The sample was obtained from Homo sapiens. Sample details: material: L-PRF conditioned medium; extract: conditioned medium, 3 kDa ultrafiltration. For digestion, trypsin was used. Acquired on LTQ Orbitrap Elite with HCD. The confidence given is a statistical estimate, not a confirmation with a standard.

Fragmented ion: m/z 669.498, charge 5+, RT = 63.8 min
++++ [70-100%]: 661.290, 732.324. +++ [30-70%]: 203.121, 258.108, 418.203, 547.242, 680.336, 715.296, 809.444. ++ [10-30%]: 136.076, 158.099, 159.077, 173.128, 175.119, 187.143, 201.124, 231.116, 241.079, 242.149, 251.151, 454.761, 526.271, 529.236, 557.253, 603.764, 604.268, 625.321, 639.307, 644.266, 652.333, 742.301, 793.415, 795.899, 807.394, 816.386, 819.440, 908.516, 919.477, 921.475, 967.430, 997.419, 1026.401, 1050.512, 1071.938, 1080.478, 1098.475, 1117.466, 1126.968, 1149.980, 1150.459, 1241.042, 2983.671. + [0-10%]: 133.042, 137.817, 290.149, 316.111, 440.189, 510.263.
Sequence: MVQEQC(cam)C(cam)HSQLEELHC(cam)ATGISLANEQDR 0.90
Formula: C133H215N43O50S4
Monoisotopic mass: 3342.4486 Da
Share of listed intensity explained: 41%
Cleavages seen: 8 of 27
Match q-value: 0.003
Protein: Fibulin-1 (FBLN1, P23142)
Protein positions: 63-90
Organism: Homo sapiens
Observed mass: 3342.454 Da
Assignments: y1 = 175.119 | y2 = 290.149 | y3 = 418.203 | y4 = 547.242 | y5 = 661.290 | y6 = 732.324 | b2 = 231.116 | b19²⁺ = 1149.980 | y4-H2O = 529.236 | y5-NH3 = 644.266 | y6-NH3 = 715.296 | b16-H2O²⁺ = 1026.401 | b21-H2O²⁺ = 1241.042 | a2 = 203.121 | C(cam) immonium = 133.042